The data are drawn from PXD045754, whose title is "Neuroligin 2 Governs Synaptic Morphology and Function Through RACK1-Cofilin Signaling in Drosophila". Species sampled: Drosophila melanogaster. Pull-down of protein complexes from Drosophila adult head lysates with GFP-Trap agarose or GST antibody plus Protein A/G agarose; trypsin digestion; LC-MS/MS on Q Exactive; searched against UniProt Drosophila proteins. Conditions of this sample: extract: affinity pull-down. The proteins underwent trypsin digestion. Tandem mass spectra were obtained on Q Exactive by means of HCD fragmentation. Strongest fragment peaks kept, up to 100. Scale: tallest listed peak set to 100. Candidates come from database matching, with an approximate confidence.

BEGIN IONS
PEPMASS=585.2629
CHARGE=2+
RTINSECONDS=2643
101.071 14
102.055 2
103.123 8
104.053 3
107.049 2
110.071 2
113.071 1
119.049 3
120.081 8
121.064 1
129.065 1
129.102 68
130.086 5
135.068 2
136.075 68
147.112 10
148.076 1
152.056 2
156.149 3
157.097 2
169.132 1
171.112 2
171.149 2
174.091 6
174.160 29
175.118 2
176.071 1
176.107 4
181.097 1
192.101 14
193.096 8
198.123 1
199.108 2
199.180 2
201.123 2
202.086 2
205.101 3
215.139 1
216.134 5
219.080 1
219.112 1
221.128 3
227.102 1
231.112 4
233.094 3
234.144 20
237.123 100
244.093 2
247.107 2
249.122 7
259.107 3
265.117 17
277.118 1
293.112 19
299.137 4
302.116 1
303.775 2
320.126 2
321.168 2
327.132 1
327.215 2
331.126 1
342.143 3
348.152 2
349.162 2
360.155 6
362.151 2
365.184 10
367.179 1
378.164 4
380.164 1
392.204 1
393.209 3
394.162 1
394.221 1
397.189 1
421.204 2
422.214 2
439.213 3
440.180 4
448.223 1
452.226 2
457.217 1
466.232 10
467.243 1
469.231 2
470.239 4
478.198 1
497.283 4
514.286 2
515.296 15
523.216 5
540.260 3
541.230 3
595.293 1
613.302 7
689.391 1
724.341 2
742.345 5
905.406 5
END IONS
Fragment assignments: 147.112 is y1; 234.144 is y2; 365.184 is y3; 466.232 is y4; 613.302 is y5; 742.345 is y6; 905.406 is y7; 265.117 is b2; 129.102 is y1-H2O; 130.086 is y1-NH3; 216.134 is y2-H2O; 448.223 is y4-H2O; 595.293 is y5-H2O; 247.107 is b2-H2O; 237.123 is a2; 205.101 is internal TM-CO; 219.080 is internal MS; 221.128 is internal FT-CO; 231.112 is internal FT-H2O; 233.094 is internal TM; 249.122 is internal FT; 259.107 is internal EF-H2O; 277.118 is internal EF; 293.112 is internal YE; 299.137 is internal YY-CO; 302.116 is internal TMS-H2O; 320.126 is internal TMS; 327.132 is internal YY; 360.155 is internal EFT-H2O; 362.151 is internal FTM-H2O; 378.164 is internal EFT; 380.164 is internal FTM; 440.180 is internal YEF; 541.230 is internal YEFT; 102.055 is immonium E; 104.053 is immonium M; 120.081 is immonium F; 136.075 is immonium Y
Top candidate: TYYEFTMSK
Match probability: 99%
Theoretical neutral mass: 1168.5111 Da
Precursor error: +0.2 ppm
Bonds covered: 7 of 8